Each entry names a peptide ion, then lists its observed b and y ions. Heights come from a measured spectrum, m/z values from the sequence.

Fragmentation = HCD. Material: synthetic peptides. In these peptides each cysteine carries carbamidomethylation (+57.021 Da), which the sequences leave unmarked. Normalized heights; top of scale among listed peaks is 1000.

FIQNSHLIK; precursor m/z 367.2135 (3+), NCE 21
(147.113;247) "y1"
(255.674;16) "y4(2+)"
(260.197;119) "y2"
(261.160;255) "b2"
(299.190;41) "y5(2+)"
(356.211;120) "y6(2+)"
(364.180;29) "b6(2+)"
(373.281;98) "y3"
(389.218;24) "b3"
(420.240;1000) "y7(2+)"
(476.782;781) "y8(2+)"
(503.261;6) "b4"
(510.340;64) "y4"
(597.372;116) "y5"
(711.415;251) "y6"
(727.352;12) "b6"
(839.473;56) "y7"

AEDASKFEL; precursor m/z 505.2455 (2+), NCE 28
(132.102;215) "y1"
(201.087;777) "b2"
(261.145;15) "y2"
(316.114;266) "b3"
(347.692;6) "y6(2+)"
(387.151;45) "b4"
(405.206;28) "y7(2+)"
(408.213;31) "y3"
(439.698;16) "b8(2+)"
(469.727;8) "y8(2+)"
(474.183;31) "b5"
(536.308;108) "y4"
(602.278;29) "b6"
(623.340;303) "y5"
(694.377;257) "y6"
(749.346;77) "b7"
(809.404;1000) "y7"
(878.389;183) "b8"
(938.447;52) "y8"

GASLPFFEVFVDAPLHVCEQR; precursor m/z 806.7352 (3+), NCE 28
(129.066;22) "b2"
(175.119;30) "y1"
(216.098;219) "b3"
(329.182;64) "b4"
(555.280;129) "y9(2+)"
(662.327;33) "y11(2+)"
(735.862;132) "y12(2+)"
(785.396;74) "y13(2+)"
(849.917;80) "y14(2+)"
(923.451;175) "y15(2+)"
(996.985;102) "y16(2+)"
(1038.515;131) "y8"
(1045.512;1000) "y17(2+)"
(1109.552;63) "y9"
(1224.579;58) "y10"
(1470.716;42) "y12"

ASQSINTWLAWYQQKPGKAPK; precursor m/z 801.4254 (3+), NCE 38
(147.113;242) "y1"
(159.076;174) "b2"
(244.166;666) "y2"
(287.135;100) "b3"
(315.203;364) "y3"
(374.167;198) "b4"
(572.827;52) "y10(2+)"
(597.372;1000) "y6"
(665.867;60) "y11(2+)"
(701.385;91) "y12(2+)"
(725.467;219) "y7"
(853.525;58) "y8"
(901.491;126) "y15(2+)"
(981.584;115) "y9"
(1144.647;241) "y10"
(1330.727;206) "y11"
(1401.764;201) "y12"
(1514.848;99) "y13"

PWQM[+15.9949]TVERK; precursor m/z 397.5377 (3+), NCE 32
(147.113;85) "y1"
(152.111;80) "y2(2+)"
(266.166;65) "y4(2+)"
(284.139;503) "b2"
(303.214;261) "y2"
(316.690;16) "y5(2+)"
(412.198;657) "b3"
(432.257;1000) "y3"
(454.237;38) "y7(2+)"
(531.325;647) "y4"
(547.277;77) "y8(2+)"
(559.233;93) "b4"
(632.373;328) "y5"
(660.281;39) "b5"
(779.408;115) "y6"
(907.467;35) "y7"

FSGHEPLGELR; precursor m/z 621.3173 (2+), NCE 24
(175.119;50) "y1"
(235.108;21) "b2"
(288.203;227) "y2"
(429.188;223) "b4"
(474.267;47) "y4"
(475.756;220) "y8(2+)"
(504.267;327) "y9(2+)"
(547.783;217) "y10(2+)"
(558.231;638) "b5"
(587.351;17) "y5"
(684.404;1000) "y6"
(768.367;26) "b7"
(813.446;342) "y7"
(825.389;8) "b8"
(950.505;17) "y8"
(954.432;154) "b9"
(1007.527;51) "y9"
(1067.516;35) "b10"
(1094.559;8) "y10"

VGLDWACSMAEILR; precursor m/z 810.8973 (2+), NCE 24
(157.097;41) "b2"
(175.119;124) "y1"
(270.181;100) "b3"
(288.203;130) "y2"
(385.208;390) "b4"
(401.287;139) "y3"
(490.239;12) "y8(2+)"
(530.330;165) "y4"
(571.287;239) "b5"
(601.367;212) "y5"
(618.797;101) "y10(2+)"
(642.325;265) "b6"
(676.310;65) "y11(2+)"
(732.407;169) "y6"
(732.852;106) "y12(2+)"
(761.363;82) "y13(2+)"
(819.439;474) "y7"
(889.387;25) "b8"
(979.470;927) "y8"
(1020.428;35) "b9"
(1050.507;1000) "y9"
(1091.465;45) "b10"
(1220.507;66) "b11"
(1236.586;401) "y10"
(1333.592;46) "b12"
(1351.613;245) "y11"
(1446.676;43) "b13"
(1464.697;16) "y12"
(1521.719;18) "y13"

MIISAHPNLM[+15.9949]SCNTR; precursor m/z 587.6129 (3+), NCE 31
(175.119;31) "y1"
(245.132;397) "b2"
(358.216;21) "b3"
(390.210;23) "y3"
(554.747;133) "y9(2+)"
(623.277;147) "y10(2+)"
(637.272;137) "y5"
(658.795;77) "y11(2+)"
(702.311;293) "y12(2+)"
(758.853;1000) "y13(2+)"
(784.308;35) "y6"
(815.395;184) "y14(2+)"
(1011.435;68) "y8"
(1108.487;664) "y9"

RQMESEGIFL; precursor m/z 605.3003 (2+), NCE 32
(132.102;138) "y1"
(279.170;570) "y2"
(409.677;38) "b7(2+)"
(545.250;59) "b4"
(632.282;31) "b5"
(761.325;97) "b6"
(818.346;810) "b7"
(931.430;1000) "b8"
(1078.499;141) "b9"

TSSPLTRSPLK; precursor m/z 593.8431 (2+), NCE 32
(147.113;294) "y1"
(189.087;145) "b2"
(260.197;21) "y2"
(276.119;20) "b3"
(351.219;5) "y6(2+)"
(357.250;74) "y3"
(373.172;12) "b4"
(407.761;18) "y7(2+)"
(415.722;19) "b8(2+)"
(444.282;46) "y4"
(456.287;1000) "y8(2+)"
(464.248;22) "b9(2+)"
(486.256;9) "b5"
(499.803;674) "y9(2+)"
(520.790;12) "b10(2+)"
(543.319;179) "y10(2+)"
(587.304;4) "b6"
(600.383;60) "y5"
(701.430;205) "y6"
(743.405;34) "b7"
(814.515;140) "y7"
(830.437;64) "b8"
(911.567;544) "y8"
(927.489;8) "b9"
(998.599;194) "y9"
(1040.573;189) "b10"
(1085.631;30) "y10"

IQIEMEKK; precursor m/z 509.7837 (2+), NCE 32
(147.113;103) "y1"
(242.150;647) "b2"
(275.208;220) "y2"
(332.670;3) "y5(2+)"
(355.234;40) "b3"
(404.250;64) "y3"
(436.731;4) "b7(2+)"
(453.242;92) "y7(2+)"
(484.277;16) "b4"
(535.291;156) "y4"
(615.317;9) "b5"
(664.333;275) "y5"
(744.360;4) "b6"
(777.417;1000) "y6"
(872.455;6) "b7"
(905.476;202) "y7"

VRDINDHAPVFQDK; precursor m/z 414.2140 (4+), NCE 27
(147.113;192) "y1"
(262.140;168) "y2"
(269.137;67) "y4(2+)"
(371.204;67) "b3"
(390.198;244) "y3"
(425.712;540) "b7(2+)"
(461.230;1000) "b8(2+)"
(484.288;14) "b4"
(509.757;457) "b9(2+)"
(537.267;413) "y4"
(559.291;363) "b10(2+)"
(585.781;31) "y10(2+)"
(598.331;15) "b5"
(632.825;41) "b11(2+)"
(636.335;20) "y5"
(713.358;129) "b6"
(733.388;26) "y6"
(804.425;14) "y7"
(850.417;38) "b7"
(921.454;90) "b8"

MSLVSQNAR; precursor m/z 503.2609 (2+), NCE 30
(175.119;61) "y1"
(219.080;170) "b2"
(246.156;12) "y2"
(332.164;189) "b3"
(337.683;35) "y6(2+)"
(360.199;59) "y3"
(394.225;18) "y7(2+)"
(431.232;32) "b4"
(488.258;217) "y4"
(575.290;1000) "y5"
(674.358;597) "y6"
(760.366;16) "b7"
(787.442;304) "y7"
(874.474;343) "y8"

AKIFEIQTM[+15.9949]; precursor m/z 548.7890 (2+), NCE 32
(166.053;817) "y1"
(200.139;366) "b2"
(267.101;1000) "y2"
(295.171;10) "b5(2+)"
(313.223;228) "b3"
(395.159;166) "y3"
(460.292;122) "b4"
(508.244;68) "y4"
(589.334;251) "b5"
(637.286;13) "y5"
(702.419;179) "b6"
(784.355;9) "y6"
(830.477;112) "b7"
(931.525;43) "b8"